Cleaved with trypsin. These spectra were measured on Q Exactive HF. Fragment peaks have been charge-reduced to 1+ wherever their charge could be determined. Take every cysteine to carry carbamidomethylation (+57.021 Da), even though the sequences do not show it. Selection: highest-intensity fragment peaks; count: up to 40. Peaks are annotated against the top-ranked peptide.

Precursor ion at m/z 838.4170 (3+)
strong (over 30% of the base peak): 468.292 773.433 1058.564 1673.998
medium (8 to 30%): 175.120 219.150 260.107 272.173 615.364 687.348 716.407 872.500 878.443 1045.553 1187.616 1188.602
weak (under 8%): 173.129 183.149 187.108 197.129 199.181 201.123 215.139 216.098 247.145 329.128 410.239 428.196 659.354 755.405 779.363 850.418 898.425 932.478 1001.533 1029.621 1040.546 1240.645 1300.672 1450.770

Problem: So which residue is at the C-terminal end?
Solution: Arginine (R)

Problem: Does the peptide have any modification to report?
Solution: No, nothing to report.

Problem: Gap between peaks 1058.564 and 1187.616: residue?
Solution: The step is 129.052; glutamate (E) has residue mass 129.043 and matches it.

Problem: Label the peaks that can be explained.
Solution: [(773.433, "y7"), (1058.564, "y10"), (468.292, "y4"), (872.500, "y8"), (272.173, "y2"), (1187.616, "y11"), (615.364, "y5"), (716.407, "y6"), (175.120, "y1"), (687.348, "b7"), (260.107, "b2"), (1300.672, "y12"), (329.128, "b3-H2O"), (428.196, "b4-H2O"), (1040.546, "y10-H2O"), (850.418, "b8"), (1001.533, "y9"), (197.129, "PV internal"), (187.108, "SV internal"), (659.354, "a7")]

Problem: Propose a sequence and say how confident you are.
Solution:
1. VCSVAGIYFSELEGEVGTFPVPR (confidence 99%)